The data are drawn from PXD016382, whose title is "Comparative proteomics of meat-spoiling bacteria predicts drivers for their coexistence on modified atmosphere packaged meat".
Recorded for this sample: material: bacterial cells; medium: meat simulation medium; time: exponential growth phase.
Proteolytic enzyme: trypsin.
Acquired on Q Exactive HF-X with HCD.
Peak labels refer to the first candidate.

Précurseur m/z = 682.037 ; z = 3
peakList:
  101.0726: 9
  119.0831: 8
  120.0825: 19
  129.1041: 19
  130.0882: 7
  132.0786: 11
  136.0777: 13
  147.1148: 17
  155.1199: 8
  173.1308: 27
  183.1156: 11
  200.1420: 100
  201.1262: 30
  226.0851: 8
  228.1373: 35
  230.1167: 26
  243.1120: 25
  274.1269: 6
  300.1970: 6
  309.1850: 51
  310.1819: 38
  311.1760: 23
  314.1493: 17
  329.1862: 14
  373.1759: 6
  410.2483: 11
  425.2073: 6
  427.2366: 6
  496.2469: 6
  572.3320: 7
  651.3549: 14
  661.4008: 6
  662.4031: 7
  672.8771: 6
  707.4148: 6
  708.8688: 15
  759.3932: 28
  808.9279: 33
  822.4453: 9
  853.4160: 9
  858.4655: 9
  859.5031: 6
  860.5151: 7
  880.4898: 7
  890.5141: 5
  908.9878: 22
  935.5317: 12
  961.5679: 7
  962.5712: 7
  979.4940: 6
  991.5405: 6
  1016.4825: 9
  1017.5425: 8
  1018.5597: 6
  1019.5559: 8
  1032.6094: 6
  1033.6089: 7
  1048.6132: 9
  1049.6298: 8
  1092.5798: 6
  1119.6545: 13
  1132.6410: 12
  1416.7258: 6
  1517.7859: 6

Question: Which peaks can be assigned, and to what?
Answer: 200.1420 = a2 | 310.1819 = y2 | 228.1373 = b2 | 808.9279 = y15++ | 201.1262 = internal TV | 759.3932 = y14++ | 173.1308 = internal TV-CO | 311.1760 = b3-H2O | 908.9878 = y17++ | 129.1041 = y1-H2O | 147.1148 = y1 | 708.8688 = y13++ | 651.3549 = y12++ | 329.1862 = b3 | 136.0777 = immonium Y | 410.2483 = b4-H2O | 183.1156 = internal TV-H2O | 101.0726 = immonium Q | 858.4655 = y16++ | 1017.5425 = y9 | 880.4898 = y8 | 130.0882 = y1-NH3 | 373.1759 = internal VTN[Deamidated]G | 300.1970 = internal TVV | 496.2469 = y4 | 425.2073 = y3 | 1416.7258 = y13 | 1517.7859 = y14

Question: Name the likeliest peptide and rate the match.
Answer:
#1 NITVVTN[Deamidated]GVQHASLLADYK 0.98

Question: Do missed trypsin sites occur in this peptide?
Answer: No site was missed.